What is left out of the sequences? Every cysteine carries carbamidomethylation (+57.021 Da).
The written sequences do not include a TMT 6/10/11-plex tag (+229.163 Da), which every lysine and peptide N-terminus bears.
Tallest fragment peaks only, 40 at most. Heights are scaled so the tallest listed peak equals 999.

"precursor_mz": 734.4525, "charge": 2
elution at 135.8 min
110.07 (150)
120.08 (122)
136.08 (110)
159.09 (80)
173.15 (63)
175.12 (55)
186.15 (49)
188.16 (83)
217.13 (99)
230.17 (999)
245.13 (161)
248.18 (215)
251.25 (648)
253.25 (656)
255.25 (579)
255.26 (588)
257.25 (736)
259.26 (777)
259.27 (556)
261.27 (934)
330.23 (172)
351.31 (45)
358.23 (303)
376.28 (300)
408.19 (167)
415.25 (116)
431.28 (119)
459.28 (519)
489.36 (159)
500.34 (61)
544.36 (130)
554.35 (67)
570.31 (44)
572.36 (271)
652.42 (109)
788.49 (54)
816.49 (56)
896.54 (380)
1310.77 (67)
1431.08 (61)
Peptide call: QTLPFYIK (99%)
PTMs: only the fixed ones; Molecular formula: C66[13C]8H116N12[15N]2O16; Precursor mass error: +0.1 ppm; Matched intensity: 37%; Cleavages seen: 6 of 7; Taxon: Mytilus galloprovincialis; Precursor neutral mass: 1466.890 Da; Order taken from the database: P4-F5
Fragment assignments:
imm(F)	120.08
imm(Y)	136.08
intact tag	230.17
a1	330.23
b1	358.23
y1	376.28
int PFY	408.19
a2	431.28
b2	459.28
y2	489.36
a3	544.36
b3-18	554.35
b3	572.36
y3	652.42
a5	788.49
b5	816.49
y5	896.54

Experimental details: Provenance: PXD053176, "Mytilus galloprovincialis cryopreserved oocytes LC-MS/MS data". This one is from Mytilus galloprovincialis. Sample conditions: material: oocytes; multiplexed conditions: seawater control, DMSO 1.5 M, ethylene glycol 1.5 M, each cryoprotectant with flash freezing or monitored slow freezing; fraction: 8. Proteins were cut into peptides with trypsin. Recorded on LTQ Orbitrap Elite.